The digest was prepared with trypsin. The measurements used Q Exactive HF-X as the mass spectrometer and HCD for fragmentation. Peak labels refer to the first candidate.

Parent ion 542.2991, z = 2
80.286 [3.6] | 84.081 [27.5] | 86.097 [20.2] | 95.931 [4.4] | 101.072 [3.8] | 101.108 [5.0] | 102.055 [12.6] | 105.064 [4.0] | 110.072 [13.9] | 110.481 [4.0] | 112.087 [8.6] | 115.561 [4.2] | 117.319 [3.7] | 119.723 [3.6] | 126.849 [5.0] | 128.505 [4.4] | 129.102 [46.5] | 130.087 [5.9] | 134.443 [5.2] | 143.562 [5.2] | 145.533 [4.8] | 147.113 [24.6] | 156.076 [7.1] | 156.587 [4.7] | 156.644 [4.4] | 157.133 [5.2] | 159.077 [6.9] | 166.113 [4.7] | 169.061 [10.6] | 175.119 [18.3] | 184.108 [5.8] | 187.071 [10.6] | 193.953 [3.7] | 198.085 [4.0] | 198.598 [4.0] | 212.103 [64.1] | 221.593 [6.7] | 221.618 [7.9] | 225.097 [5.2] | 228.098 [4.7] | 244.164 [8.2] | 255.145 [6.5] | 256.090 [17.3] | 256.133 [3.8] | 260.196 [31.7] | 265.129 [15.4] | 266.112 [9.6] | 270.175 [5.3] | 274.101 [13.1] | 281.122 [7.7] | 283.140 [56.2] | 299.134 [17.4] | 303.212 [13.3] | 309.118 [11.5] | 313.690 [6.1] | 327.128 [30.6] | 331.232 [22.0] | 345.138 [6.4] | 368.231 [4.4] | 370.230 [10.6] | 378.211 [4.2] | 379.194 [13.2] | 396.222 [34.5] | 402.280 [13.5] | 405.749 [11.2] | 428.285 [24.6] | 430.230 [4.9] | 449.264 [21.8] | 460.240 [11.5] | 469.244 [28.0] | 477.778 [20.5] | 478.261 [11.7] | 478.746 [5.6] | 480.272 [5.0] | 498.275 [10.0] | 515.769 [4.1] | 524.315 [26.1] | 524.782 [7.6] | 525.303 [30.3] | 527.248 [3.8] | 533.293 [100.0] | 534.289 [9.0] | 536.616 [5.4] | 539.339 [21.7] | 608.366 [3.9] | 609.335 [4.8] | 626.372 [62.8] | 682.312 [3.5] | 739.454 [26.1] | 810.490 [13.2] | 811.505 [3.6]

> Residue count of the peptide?
The peptide is 10 residues long.

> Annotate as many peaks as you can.
mz,ion
147.113,y1+ +K
303.212,y2+ +R
402.280,y3+ +V
539.339,y4+ +H
626.372,y5+ +S
313.690,y5++
739.454,y6+ +L
370.230,y6++
810.490,y7+ +A
405.749,y7++
449.264,y8++ +S
477.778,y9++ +G
187.071,b2+ +EG
274.101,b3+ +S
345.138,b4+ +A
682.312,b7+ +LSH
469.244,b9++ +VR
129.102,y1-H2O+
130.087,y1-NH3+
608.366,y5-H2O+
609.335,y5-NH3+
169.061,b2-H2O+
256.090,b3-H2O+
327.128,b4-H2O+
527.248,b6-H2O+
460.240,b9-H2O++
102.055,a1+
159.077,a2+
533.293,parent-H2O++
225.097,int SH
84.081,Imm-K-NH3
86.097,Imm-L/I
101.108,Imm-K
110.072,Imm-H
112.087,Imm-R-NH3

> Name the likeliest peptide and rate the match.
EGSALSHVRK
Estimated probability: 0.99

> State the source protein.
Protein LSM12 (LSM12, Q3MHD2), residues 155 to 164.

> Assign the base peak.
The signal at m/z 533.293 corresponds to parent-H2O++, namely the whole peptide after loss of water.

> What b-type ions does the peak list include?
b2, b3, b4, b7 and b9.

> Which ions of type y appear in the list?
y1, y2, y3, y4, y5, y6, y7, y8 and y9.